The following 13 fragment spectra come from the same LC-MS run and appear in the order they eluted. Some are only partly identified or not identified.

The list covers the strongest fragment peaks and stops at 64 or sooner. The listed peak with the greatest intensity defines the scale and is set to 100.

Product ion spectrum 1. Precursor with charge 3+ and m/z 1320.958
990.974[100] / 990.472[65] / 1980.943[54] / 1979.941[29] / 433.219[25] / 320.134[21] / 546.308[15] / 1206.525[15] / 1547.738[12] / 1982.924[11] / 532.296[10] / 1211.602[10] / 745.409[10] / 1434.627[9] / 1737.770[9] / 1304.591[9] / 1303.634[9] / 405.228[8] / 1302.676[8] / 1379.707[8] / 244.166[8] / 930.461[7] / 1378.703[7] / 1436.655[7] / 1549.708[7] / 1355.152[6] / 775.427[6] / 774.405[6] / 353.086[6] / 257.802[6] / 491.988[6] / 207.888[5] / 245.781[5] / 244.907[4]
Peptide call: no confident match

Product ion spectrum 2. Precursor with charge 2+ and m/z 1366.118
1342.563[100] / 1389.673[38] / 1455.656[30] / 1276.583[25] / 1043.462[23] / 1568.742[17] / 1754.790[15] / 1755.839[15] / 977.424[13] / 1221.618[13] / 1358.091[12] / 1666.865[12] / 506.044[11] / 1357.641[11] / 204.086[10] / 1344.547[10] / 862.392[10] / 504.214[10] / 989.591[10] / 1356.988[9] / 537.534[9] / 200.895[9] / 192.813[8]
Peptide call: MDKEETKDWILPSDYD(-h2o)HAEAEAR, probability 25%
Assignments: y9 1043.462, y12 1342.563, y13 1455.656, y14 1568.742, y15 1754.790, b4 504.214, b7 862.392, b8 977.424, b10 1276.583, b11 1389.673

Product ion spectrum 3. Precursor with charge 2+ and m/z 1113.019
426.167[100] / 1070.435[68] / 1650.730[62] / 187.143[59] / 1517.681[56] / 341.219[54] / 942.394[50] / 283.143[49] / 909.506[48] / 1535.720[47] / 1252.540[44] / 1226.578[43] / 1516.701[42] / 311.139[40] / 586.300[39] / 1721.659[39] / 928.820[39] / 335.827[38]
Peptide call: YFDLGLPNRDQTDDQVTID, probability 90%
Monoisotopic mass: 2224.0284 Da; Explained intensity: 37%; Cleavage: one end was not made by the enzyme
Assignments: y13 1516.701, b2 311.139, b3 426.167, b13 1535.720, b14 1650.730, a2 283.143

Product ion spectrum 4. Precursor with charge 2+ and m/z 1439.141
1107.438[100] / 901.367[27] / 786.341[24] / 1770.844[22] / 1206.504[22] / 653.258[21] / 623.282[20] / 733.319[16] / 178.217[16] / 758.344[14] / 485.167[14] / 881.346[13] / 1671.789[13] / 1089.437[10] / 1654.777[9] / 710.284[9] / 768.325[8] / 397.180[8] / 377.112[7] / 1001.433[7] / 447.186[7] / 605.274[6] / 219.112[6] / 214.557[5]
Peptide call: TC(cam)DIKDPSQNINWVVPEGGGGPAYN(deam)GM, probability 60%
Assignments: y4 485.167, y6 653.258, y7 710.284, y10 881.346, y12 1107.438, y13 1206.504, b3 377.112, b6 733.319, b14 1671.789, b15 1770.844, y12-18 1089.437, int(PAYN(deam)) 447.186

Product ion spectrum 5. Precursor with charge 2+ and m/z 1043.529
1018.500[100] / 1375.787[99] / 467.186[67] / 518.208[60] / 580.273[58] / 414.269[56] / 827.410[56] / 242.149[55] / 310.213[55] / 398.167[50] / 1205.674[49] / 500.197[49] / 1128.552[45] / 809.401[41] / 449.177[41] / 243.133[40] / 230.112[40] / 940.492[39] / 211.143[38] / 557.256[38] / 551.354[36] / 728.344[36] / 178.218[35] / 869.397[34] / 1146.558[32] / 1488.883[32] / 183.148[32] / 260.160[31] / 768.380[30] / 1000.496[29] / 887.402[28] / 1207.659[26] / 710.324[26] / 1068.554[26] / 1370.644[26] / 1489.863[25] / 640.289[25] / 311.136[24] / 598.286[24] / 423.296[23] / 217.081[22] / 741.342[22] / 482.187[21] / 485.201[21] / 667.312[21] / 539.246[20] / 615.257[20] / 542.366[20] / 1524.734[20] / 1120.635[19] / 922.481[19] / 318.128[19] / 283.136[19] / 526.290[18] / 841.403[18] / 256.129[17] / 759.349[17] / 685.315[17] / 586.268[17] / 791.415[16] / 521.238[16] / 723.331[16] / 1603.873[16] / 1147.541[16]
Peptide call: EATDTPIVIQPASATETTQL, probability 90%
Monoisotopic mass: 2085.0477 Da; Explained intensity: 44%; Cleavage: one end was not made by the enzyme
Assignments: y2 260.160, y10 1018.500, y11 1146.558, b5 518.208, b6 615.257, b7 728.344, b8 827.410, b9 940.492, b10 1068.554, y2-18 242.149, y2-17 243.133, y10-18 1000.496, y11-18 1128.552, b5-18 500.197, b7-18 710.324, b8-18 809.401, b9-18 922.481, int(ASA) 230.112, int(PAS) 256.129, int(PIV) 310.213, int(TDT) 318.128, int(PIVI) 423.296, int(PIVIQ) 551.354, int(PASATE) 557.256

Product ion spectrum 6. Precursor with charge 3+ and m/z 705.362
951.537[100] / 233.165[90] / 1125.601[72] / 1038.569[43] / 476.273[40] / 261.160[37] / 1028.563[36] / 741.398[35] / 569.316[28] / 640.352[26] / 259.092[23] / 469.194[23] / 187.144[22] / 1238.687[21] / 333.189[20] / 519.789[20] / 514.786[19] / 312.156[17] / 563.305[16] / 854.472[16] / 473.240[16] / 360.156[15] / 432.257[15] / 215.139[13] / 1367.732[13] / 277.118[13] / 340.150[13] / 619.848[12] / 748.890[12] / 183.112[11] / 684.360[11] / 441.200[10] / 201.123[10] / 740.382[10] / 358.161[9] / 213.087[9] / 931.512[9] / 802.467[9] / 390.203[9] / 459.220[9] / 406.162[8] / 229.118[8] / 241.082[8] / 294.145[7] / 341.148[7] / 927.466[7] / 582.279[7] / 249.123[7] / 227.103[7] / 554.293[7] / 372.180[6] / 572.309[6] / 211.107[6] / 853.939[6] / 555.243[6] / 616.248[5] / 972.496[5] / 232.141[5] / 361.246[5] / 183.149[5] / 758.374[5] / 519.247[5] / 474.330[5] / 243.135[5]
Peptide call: LFET(fo)VEELSSPLTAHVTGR, probability 80%
Assignments: y2 232.141, y3 333.189, y4 432.257, y5 569.316, y6 640.352, y7 741.398, y9 951.537, y9(2+) 476.273, y10 1038.569, y10(2+) 519.789, y11 1125.601, y11(2+) 563.305, y12 1238.687, y12(2+) 619.848, y13 1367.732, y14(2+) 748.890, y17(2+) 927.466, b2 261.160, b3 390.203, b4 519.247, y14-17(2+) 740.382, y16-18(2+) 853.939, a2 233.165, int(LS-18) 183.112, int(LT-28) 187.144, int(LS) 201.123, int(T(fo)V-18) 211.107, int(LT) 215.139, int(T(fo)V) 229.118, int(ET(fo)-18) 241.082, int(EL) 243.135, int(FE-28) 249.123, int(ET(fo)) 259.092, int(FE) 277.118, int(ET(fo)V-18) 340.150, int(ET(fo)V) 358.161, int(EEL) 372.180, int(FET(fo)) 406.162

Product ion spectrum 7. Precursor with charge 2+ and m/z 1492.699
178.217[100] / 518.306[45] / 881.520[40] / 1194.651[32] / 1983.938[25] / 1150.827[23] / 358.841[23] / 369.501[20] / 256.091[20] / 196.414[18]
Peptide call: INPSETYPAFC(cam)TTC(cam)FPSEPGLVGPSVR at M+1, probability 60%
Assignments: y9 881.520, y12 1194.651

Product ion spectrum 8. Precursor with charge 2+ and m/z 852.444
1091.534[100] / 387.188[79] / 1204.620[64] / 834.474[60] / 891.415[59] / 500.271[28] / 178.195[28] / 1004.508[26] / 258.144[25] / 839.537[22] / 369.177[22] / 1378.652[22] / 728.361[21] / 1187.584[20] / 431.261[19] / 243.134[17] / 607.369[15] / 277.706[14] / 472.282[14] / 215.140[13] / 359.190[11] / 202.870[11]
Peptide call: SGIEILSLYD(-h2o)AENLGK, probability 75%; or SGIEILSLYDAE(-h2o)NLGK, probability 15%
The site of the modification is ambiguous.
Assignments (best match): y4 431.261, y7 728.361, y8 891.415, y9 1004.508, y10 1091.534, y11 1204.620, b3 258.144, b4 387.188, b5 500.271, y11-17 1187.584, b4-18 369.177, a4 359.190, int(IE-28) 215.140, int(IE) 243.134

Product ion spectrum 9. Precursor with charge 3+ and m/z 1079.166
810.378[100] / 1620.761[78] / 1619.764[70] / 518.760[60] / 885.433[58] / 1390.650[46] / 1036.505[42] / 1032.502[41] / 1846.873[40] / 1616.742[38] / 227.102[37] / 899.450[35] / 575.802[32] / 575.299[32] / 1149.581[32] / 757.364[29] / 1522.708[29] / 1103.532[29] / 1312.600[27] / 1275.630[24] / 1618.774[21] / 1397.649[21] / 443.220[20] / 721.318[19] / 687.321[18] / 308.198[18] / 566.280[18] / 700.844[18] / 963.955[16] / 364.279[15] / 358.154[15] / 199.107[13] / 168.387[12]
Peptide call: KEIEDAAQFATADPEPPLEELGYHIYSSD, probability 90%
Monoisotopic mass: 3234.4881 Da; Explained intensity: 64%; Cleavage: one end was not made by the enzyme
Assignments: y6 721.318, y13 1522.708, y14 1619.764, y14(2+) 810.378, b7 757.364, b8 885.433, b8(2+) 443.220, b9 1032.502, b10 1103.532, b12 1275.630, b13 1390.650, b15 1616.742, b13-17(2+) 687.321, int(PE-28) 199.107, int(PE) 227.102, int(PPL) 308.198, int(GYH) 358.154, int(PPLEE) 566.280, y14+i 1620.761

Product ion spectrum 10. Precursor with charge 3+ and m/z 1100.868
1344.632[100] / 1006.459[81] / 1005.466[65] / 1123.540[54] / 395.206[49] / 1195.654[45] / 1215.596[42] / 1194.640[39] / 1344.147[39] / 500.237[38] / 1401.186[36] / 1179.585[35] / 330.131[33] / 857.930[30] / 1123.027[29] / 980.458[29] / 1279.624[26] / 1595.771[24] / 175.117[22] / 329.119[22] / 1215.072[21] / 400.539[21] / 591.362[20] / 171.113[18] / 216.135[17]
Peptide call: VAEEAIEEAISKAEAYGDSLDKQNEASYLR at M+1, probability 90%
Monoisotopic mass: 3298.5841 Da; Explained intensity: 30%
Assignments: y1 175.117, y14 1595.771, y21(2+) 1179.585, y23(2+) 1279.624, y24(2+) 1344.147, b2 171.113, b5 500.237, b23-18(2+) 1215.596, int(AEE) 330.131

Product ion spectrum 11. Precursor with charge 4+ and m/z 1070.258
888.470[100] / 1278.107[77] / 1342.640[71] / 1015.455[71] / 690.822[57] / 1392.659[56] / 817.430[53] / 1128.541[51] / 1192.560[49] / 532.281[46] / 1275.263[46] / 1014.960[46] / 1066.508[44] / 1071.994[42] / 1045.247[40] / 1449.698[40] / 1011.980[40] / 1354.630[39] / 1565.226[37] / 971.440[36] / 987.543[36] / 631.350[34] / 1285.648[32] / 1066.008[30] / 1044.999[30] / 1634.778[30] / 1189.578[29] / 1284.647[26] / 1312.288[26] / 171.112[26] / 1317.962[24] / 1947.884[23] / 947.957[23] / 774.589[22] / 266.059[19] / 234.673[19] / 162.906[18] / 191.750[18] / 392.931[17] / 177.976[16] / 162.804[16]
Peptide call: TPQQGAQTSLHC(cam)ALTEGLEILSGN(deam)HFSDC(cam)HVAWVSAQAR, probability 50%
Assignments: y5 532.281, y6 631.350, y7 817.430, y8 888.470, y9 987.543, y11 1284.647, y18(2+) 1015.455, y19(2+) 1071.994, y20(2+) 1128.541, y23(2+) 1278.107, y24(2+) 1342.640, y26(2+) 1449.698, y28(2+) 1565.226, y35(3+) 1275.263, y36(3+) 1317.962, y38(4+) 1044.999, b13(2+) 690.822, b19(2+) 1011.980, a2 171.112, precursor-17(4+) 1066.008, y38(4+)+i 1045.247, y11+i 1285.648

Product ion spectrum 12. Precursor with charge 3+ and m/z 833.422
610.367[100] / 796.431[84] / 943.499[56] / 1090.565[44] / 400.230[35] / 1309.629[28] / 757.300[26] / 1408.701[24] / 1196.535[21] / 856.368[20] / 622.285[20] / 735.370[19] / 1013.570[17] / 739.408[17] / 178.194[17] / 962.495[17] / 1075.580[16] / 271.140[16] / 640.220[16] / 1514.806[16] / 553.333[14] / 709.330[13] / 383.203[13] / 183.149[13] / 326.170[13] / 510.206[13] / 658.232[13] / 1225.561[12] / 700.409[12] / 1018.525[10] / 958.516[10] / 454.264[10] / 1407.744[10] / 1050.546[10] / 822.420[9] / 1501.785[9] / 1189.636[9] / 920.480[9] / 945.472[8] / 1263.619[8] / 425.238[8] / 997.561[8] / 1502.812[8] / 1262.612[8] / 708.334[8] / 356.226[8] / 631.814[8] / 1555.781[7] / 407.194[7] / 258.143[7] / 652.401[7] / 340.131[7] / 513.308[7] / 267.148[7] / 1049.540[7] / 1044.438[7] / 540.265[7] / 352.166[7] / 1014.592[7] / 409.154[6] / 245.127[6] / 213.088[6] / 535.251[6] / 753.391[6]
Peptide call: C(pyrocam)PVC(cam)TGVVKPDIVFFGEPLPQR, probability 70%
Assignments: y3 400.230, y4 513.308, y5 610.367, y6 739.408, y7 796.431, y8 943.499, y9 1090.565, y10 1189.636, y13 1514.806, b3 340.131, b6 658.232, b7 757.300, b8 856.368, b11 1196.535, b12 1309.629, b13 1408.701, y3-17 383.203, b6-18 640.220, int(PD) 213.088, int(TGV) 258.143, int(PDI) 326.170, int(FFG) 352.166, int(PDIV) 425.238, int(KPDI) 454.264

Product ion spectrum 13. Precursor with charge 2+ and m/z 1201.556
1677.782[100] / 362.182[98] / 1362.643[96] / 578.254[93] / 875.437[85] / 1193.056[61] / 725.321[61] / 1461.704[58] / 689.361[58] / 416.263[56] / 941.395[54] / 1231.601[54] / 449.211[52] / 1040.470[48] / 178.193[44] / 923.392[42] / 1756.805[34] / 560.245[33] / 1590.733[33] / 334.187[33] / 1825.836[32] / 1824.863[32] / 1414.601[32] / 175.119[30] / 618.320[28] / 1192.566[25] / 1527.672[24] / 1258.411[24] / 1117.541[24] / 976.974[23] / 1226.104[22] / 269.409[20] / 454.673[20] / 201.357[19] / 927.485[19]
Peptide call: ELHS(-h2o)EFSEVMNEIWASDQIR, probability 40%; or ELHSE(-h2o)FSEVMNEIWASDQIR, probability 30%; or E(-h2o)LHSEFSEVMNEIWASDQIR, probability 15%
The site of the modification is ambiguous.
Assignments (best match): y1 175.119, y3 416.263, y5 618.320, y6 689.361, y7 875.437, y10 1231.601, y11 1362.643, y12 1461.704, y13 1590.733, y14 1677.782, y15 1824.863, b4 449.211, b5 578.254, b6 725.321, b8 941.395, b9 1040.470, b12 1414.601, b13 1527.672, b3-18 362.182, b5-18 560.245, b8-18 923.392, precursor-18(2+) 1192.566, precursor-17(2+) 1193.056

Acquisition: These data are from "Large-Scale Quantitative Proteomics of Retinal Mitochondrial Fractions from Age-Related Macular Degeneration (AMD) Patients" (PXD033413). The biological material was derived from Homo sapiens. The sample: material: retinal pigment epithelium, organelle-enriched fraction; clinical group: no AMD (Minnesota Grading System stage 1). Proteins were cut into peptides with trypsin. Data were collected on Orbitrap Fusion Lumos.